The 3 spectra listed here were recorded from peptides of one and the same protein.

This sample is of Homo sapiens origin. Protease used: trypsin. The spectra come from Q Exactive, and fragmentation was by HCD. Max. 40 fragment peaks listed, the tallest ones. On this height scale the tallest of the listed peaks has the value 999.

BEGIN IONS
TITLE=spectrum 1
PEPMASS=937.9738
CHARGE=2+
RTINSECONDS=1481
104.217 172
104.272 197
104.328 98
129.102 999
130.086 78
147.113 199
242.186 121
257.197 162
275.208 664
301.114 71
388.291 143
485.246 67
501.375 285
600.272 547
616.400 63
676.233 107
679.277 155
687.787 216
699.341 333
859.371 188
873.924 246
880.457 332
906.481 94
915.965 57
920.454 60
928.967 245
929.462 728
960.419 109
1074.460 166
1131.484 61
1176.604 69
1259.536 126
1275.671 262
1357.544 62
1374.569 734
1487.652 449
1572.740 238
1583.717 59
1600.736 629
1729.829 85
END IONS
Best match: DRVNDVC[Carbamidomethyl]TNGQDLIKK
How sure: 99%
Identified fragments:
y1-H2O 129.102
y1-NH3 130.086
y1 147.113
internal IK 242.186
y2-H2O 257.197
y2 275.208
internal GQD 301.114
y3 388.291
b4 485.246
y4 501.375
b5 600.272
y5 616.400
b12-NH3++ 679.277
b12++ 687.787
b6 699.341
b7 859.371
y15++ 880.457
p-H2O++ 928.967
p-NH3++ 929.462
b8 960.419
b9 1074.460
b10 1131.484
y10 1176.604
b11 1259.536
y11 1275.671
b12-NH3 1357.544
b12 1374.569
b13 1487.652
a14 1572.740
b14-NH3 1583.717
b14 1600.736

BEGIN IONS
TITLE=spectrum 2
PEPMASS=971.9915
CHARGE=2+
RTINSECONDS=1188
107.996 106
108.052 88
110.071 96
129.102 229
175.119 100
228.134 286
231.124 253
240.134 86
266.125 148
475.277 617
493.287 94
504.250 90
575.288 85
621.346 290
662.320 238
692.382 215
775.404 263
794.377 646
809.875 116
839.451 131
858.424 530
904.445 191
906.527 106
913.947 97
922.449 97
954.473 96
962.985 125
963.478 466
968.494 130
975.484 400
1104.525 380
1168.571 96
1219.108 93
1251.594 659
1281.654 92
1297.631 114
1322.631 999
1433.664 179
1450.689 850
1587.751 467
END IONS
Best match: VQKHQAFEAELSANQSR
How sure: 99%
Identified fragments:
immonium H 110.071
y1 175.119
b2 228.134
internal HQ 266.125
b4-H2O 475.277
b4 493.287
y4 504.250
y5 575.288
b5 621.346
y6 662.320
b6 692.382
y7 775.404
y14++ 794.377
b7 839.451
y15++ 858.424
y8 904.445
y16-NH3++ 913.947
y16++ 922.449
p-H2O++ 962.985
p-NH3++ 963.478
b8 968.494
y9 975.484
y10 1104.525
b10 1168.571
y11 1251.594
b11 1281.654
y12 1322.631
y13-NH3 1433.664
y13 1450.689
y14 1587.751

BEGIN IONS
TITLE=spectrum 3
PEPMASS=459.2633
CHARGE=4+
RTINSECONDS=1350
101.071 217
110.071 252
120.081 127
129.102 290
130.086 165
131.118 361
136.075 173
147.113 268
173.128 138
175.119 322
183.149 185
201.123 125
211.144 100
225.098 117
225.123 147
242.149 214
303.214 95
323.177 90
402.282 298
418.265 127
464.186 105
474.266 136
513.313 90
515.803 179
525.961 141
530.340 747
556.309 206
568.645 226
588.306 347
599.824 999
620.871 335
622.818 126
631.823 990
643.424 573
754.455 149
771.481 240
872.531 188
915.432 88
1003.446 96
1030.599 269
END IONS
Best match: LQQSHPLSATQIQVKR
How sure: 99%
Identified fragments:
immonium Q 101.071
immonium H 110.071
internal LS-CO 173.128
y1 175.119
internal PL-CO 183.149
internal LS 201.123
internal PL 211.144
internal SH 225.098
b2-NH3 225.123
b2 242.149
y2 303.214
y3 402.282
y4-NH3 513.313
y9++ 515.803
y4 530.340
y11++ 620.871
y5 643.424
y6-NH3 754.455
y6 771.481
y7 872.531
y9 1030.599

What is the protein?
Spectrin alpha chain, non-erythrocytic 1 (SPTAN1, Q13813).